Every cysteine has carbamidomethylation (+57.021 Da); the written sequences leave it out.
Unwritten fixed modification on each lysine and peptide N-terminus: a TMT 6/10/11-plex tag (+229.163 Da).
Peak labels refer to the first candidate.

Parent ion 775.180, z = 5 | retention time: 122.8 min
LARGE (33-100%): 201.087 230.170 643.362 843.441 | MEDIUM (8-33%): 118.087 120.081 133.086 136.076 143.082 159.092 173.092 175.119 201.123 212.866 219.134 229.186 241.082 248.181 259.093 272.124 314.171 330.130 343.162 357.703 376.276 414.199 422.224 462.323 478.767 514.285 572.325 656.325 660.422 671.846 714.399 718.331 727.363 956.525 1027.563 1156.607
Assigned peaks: 118.087 (y1) | 219.134 (y2) | 572.325 (b4) | 643.362 (b5) | 714.399 (b6) | 843.441 (b7) | 956.525 (b8) | 1027.563 (b9) | 1156.607 (b10) | 201.123 (y2-H2O) | 272.124 (internal-AAE) | 314.171 (internal-AEL) | 330.130 (internal-EAE) | 343.162 (internal-AAEA) | 159.092 (imm(W)) | 230.170 (whole tag)
Best match: AAAEAAELAEWEAEEAALAAAEAAAELAAAEAEEETV
Chance of being right: 0.90
Modifications: only the fixed ones; Chemical formula: C163[13C]4H260N39[15N]O65; Share of listed intensity explained: 53%; Protein match: Transcription termination/antitermination protein NusA (nusA, Q31LL7); Location: 405-441; Order not shown by the fragments: A1-E4, W11-E35

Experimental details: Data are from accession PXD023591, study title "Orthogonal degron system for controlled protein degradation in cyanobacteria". Origin (species): Synechococcus elongatus PCC 7942 = FACHB-805. Conditions of this sample: strain: PCC 7942; method: TMT labelling, nanoLC-MS/MS Q Exactive HF-X, HCD DDA; mixed conditions: uninduced, 2 h induced, 4 h induced degron system (3 replicates each). Enzyme: trypsin.